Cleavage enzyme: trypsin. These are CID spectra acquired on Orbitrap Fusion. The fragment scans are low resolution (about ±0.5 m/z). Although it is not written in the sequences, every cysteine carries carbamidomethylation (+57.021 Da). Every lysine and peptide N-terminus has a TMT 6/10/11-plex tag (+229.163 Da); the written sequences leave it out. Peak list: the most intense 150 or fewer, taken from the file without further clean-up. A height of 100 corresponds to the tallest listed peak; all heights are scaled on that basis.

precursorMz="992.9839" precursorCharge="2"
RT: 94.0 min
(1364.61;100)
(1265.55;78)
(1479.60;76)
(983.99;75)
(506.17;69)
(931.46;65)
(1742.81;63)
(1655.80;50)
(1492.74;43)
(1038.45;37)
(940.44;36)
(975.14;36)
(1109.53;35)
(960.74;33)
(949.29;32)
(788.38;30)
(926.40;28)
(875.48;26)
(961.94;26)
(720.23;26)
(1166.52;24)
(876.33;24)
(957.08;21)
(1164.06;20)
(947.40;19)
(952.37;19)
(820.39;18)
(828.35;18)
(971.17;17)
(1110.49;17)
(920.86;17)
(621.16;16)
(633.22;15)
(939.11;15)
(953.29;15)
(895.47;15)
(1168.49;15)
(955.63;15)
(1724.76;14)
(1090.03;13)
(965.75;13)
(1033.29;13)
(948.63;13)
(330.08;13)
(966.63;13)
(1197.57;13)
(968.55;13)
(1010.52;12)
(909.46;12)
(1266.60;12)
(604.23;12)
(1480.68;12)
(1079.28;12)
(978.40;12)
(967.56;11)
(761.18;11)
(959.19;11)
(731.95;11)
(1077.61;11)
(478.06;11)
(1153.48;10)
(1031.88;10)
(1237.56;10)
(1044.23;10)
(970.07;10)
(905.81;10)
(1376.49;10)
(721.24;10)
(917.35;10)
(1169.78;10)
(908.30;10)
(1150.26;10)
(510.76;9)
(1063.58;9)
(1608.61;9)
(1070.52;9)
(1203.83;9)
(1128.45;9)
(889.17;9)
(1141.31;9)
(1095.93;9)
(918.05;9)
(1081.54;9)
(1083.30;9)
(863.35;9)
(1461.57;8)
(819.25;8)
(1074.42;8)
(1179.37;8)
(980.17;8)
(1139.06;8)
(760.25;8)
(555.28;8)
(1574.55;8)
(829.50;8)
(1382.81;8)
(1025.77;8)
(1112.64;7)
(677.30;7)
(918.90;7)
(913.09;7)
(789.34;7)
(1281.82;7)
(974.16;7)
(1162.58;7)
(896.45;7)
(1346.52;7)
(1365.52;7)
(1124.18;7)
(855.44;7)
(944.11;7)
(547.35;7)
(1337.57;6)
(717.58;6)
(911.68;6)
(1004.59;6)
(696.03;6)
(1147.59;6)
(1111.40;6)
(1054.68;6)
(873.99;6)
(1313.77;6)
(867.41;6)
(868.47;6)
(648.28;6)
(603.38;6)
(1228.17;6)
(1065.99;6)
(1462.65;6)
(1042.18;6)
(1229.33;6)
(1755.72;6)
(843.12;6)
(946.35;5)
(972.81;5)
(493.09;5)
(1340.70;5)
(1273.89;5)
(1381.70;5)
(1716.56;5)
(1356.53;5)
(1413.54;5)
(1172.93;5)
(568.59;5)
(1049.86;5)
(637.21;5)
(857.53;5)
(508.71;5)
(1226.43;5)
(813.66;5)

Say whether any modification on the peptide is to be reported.
No, nothing to report.

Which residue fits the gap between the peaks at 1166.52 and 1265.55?
The residue matching the gap of 99.03 is valine (V), residue mass 99.07.

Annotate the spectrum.
m/z 330.08: y3 +SHS
m/z 493.09: y4 +Y
m/z 621.16: y5 +Q
m/z 720.23: y6 +V
m/z 819.25: y7 +V
m/z 876.33: y8 +G
m/z 947.40: y9 +A
m/z 1110.49: y10 +Y
m/z 1197.57: y11 +S
m/z 1479.60: y14 +PGQ
m/z 1608.61: y15 +E
m/z 506.17: b2 +FE
m/z 603.38: b3 +P
m/z 788.38: b5 +GQ
m/z 875.48: b6 +S
m/z 1038.45: b7 +Y
m/z 1109.53: b8 +A
m/z 1166.52: b9 +G
m/z 1265.55: b10 +V
m/z 1364.61: b11 +V
m/z 1492.74: b12 +Q
m/z 1655.80: b13 +Y
m/z 1742.81: b14 +S
m/z 940.44: b15(2+) +H
m/z 604.23: y5-NH3
m/z 1461.57: y14-H2O
m/z 857.53: b6-H2O
m/z 1724.76: b14-H2O
m/z 1010.52: a7
m/z 1081.54: a8
m/z 1237.56: a10
m/z 983.99: prec-H2O(2+)
m/z 721.24: y6 isotope
m/z 789.34: b5 isotope
m/z 1111.40: y10 isotope
m/z 1266.60: b10 isotope
m/z 1480.68: y14 isotope

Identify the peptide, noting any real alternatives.
- FEPGQSYAGVVQYSHS (confident)